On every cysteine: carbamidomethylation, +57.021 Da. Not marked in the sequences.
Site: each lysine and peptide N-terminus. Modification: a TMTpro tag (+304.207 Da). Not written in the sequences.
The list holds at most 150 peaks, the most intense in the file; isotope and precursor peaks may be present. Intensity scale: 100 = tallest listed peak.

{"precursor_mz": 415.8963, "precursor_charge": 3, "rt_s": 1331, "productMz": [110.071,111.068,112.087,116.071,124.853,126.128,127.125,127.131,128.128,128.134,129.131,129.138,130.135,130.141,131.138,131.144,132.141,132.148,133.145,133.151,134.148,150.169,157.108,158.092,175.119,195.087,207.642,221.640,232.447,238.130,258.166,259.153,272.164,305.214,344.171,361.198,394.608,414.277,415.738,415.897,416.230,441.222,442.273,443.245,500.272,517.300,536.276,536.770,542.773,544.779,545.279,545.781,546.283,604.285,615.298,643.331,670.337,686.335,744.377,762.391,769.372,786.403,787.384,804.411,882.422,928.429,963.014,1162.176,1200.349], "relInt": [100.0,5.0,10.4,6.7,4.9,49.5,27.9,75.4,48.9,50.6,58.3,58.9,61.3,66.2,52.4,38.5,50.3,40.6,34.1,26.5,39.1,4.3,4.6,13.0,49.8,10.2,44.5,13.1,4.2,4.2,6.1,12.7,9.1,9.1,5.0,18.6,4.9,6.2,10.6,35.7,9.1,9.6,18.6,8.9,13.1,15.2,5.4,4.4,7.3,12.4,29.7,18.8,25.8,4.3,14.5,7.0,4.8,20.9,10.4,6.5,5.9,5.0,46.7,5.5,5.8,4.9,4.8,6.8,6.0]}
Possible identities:
1) HTADRWR - 95%
Modifications: only the fixed ones; Elemental formula: C48[13C]7H85N17[15N]2O14; Monoisotopic mass: 1244.6699 Da; Precursor error: -2.3 ppm; Protein's organism: Homo sapiens; Measured neutral mass: 1244.667 Da
Annotated peaks: 110.07 = Imm-H, 112.09 = Imm-R-NH3, 126.13 = reporter ion, 127.13 = reporter ion, 127.13 = reporter ion, 128.13 = reporter ion, 128.13 = reporter ion, 129.13 = reporter ion, 129.14 = reporter ion, 130.14 = reporter ion, 130.14 = reporter ion, 131.14 = reporter ion, 131.14 = reporter ion, 132.14 = reporter ion, 132.15 = reporter ion, 133.15 = reporter ion, 133.15 = reporter ion, 134.15 = reporter ion, 157.11 = y1-H2O, 158.09 = y1-NH3, 175.12 = y1, 221.64 = b1²⁺, 259.15 = y3²⁺, 272.16 = b2²⁺, 305.21 = tag ion, 344.17 = y2-NH3, 361.20 = y2, 414.28 = a1, 415.90 = precursor³⁺, 416.23 = precursor³⁺+i, 442.27 = b1, 443.25 = b5²⁺, 500.27 = y3-NH3, 517.30 = y3, 615.30 = y4-NH3, 686.34 = y5-NH3, 786.40 = y6-H2O, 787.38 = y6-NH3, 804.41 = y6

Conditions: Material from Homo sapiens was analysed. The proteins had been digested by trypsin. Instrument used: Orbitrap Exploris 480. Fragmentation used: HCD.